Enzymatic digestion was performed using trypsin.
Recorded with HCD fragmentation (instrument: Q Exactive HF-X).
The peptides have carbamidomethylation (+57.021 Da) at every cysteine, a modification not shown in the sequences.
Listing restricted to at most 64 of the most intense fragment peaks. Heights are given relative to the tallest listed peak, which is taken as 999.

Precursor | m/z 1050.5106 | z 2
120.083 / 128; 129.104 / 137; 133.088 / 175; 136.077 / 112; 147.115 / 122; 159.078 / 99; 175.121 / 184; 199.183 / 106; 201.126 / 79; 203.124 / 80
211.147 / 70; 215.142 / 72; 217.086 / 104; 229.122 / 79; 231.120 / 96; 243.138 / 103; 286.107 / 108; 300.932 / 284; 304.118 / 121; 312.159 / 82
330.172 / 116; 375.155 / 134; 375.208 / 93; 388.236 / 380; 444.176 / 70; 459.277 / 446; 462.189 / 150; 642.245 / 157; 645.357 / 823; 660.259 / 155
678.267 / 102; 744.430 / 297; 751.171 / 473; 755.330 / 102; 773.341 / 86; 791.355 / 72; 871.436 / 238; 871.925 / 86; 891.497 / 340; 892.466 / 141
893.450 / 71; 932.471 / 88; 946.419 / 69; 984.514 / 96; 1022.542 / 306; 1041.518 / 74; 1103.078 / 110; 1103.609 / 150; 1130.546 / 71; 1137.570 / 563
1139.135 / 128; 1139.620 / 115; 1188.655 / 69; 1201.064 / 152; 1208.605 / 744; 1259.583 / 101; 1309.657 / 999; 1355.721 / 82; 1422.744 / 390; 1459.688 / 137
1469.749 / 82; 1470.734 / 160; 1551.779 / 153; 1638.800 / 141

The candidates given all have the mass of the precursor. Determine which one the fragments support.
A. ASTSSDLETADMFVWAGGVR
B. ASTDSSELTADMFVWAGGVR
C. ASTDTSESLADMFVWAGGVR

Option B. Matching b and y ions: 12 for A, 17 for B and 10 for C.

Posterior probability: 90%
Ions assigned: 175.121 = y1 | 388.236 = y4 | 459.277 = y5 | 645.357 = y6 | 744.430 = y7 | 891.497 = y8 | 1022.542 = y9 | 1137.570 = y10 | 1208.605 = y11 | 1309.657 = y12 | 1422.744 = y13 | 1551.779 = y14 | 1638.800 = y15 | 159.078 = b2 | 375.155 = b4 | 462.189 = b5 | 678.267 = b7 | 791.355 = b8 | 444.176 = b5-H2O | 660.259 = b7-H2O | 773.341 = b8-H2O | 215.142 = int. LT | 217.086 = int. TD | 243.138 = int. EL | 286.107 = int. STD-H2O | 304.118 = int. STD | 312.159 = int. SEL-H2O | 330.172 = int. SEL | 120.083 = immonium F